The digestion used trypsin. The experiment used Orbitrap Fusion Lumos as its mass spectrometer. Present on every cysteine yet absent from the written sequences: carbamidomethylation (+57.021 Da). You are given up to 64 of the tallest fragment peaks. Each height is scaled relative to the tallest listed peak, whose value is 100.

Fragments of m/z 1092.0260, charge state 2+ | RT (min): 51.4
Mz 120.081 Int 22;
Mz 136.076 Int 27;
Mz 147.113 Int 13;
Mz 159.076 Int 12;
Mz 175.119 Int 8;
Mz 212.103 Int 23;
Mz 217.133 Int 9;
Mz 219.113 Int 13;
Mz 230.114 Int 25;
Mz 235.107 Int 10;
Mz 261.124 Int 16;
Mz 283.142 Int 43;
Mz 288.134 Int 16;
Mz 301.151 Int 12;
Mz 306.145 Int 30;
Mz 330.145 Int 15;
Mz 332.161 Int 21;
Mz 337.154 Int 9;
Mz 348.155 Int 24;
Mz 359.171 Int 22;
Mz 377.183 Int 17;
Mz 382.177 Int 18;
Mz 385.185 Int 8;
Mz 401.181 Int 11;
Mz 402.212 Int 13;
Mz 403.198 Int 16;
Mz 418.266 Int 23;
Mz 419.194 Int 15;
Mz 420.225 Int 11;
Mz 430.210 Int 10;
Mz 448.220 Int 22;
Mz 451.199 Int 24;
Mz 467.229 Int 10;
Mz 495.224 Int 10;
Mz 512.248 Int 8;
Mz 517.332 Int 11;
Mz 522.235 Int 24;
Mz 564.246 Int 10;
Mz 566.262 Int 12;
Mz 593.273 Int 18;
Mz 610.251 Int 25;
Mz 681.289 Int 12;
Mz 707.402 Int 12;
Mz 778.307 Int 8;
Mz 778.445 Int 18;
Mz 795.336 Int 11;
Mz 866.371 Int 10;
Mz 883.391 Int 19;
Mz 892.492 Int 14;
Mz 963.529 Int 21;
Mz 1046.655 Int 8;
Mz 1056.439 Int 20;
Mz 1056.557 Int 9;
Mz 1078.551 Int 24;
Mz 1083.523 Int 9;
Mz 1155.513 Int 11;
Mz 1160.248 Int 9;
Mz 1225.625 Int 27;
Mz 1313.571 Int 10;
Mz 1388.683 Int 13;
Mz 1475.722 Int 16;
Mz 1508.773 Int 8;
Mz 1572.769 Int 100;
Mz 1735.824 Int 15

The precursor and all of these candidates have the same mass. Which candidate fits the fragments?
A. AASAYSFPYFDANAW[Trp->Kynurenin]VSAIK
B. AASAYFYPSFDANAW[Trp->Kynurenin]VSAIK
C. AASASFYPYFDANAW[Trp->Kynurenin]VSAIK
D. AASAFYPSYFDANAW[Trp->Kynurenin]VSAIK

AASAFYPSYFDANAW[Trp->Kynurenin]VSAIK, choice D. Matches (b and y ions) = 12 for A, 12 for B, 12 for C and 16 for D.

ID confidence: fairly confident
Explained peaks:
- 120.081: immonium F
- 136.076: immonium Y
- 147.113: y1
- 159.076: internal-AS
- 212.103: b3-H2O
- 219.113: internal-AF
- 230.114: b3
- 261.124: internal-YP
- 283.142: b4-H2O
- 288.134: internal-SAF-H2O
- 301.151: b4
- 306.145: internal-SAF
- 330.145: internal-YPS-H2O
- 348.155: internal-YPS
- 359.171: internal-W[Trp->Kynurenin]VS-H2O
- 377.183: internal-W[Trp->Kynurenin]VS
- 382.177: internal-AFY
- 418.266: y4
- 420.225: a5
- 430.210: b5-H2O
- 448.220: b5
- 495.224: internal-FYPS
- 517.332: y5
- 593.273: b6-H2O
- 610.251: internal-PSYFD
- 681.289: internal-PSYFDA
- 707.402: y6
- 778.445: y7
- 892.492: y8
- 963.529: y9
- 1078.551: y10
- 1083.523: parent-NH3^2+
- 1225.625: y11
- 1388.683: y12
- 1475.722: y13
- 1572.769: y14
- 1735.824: y15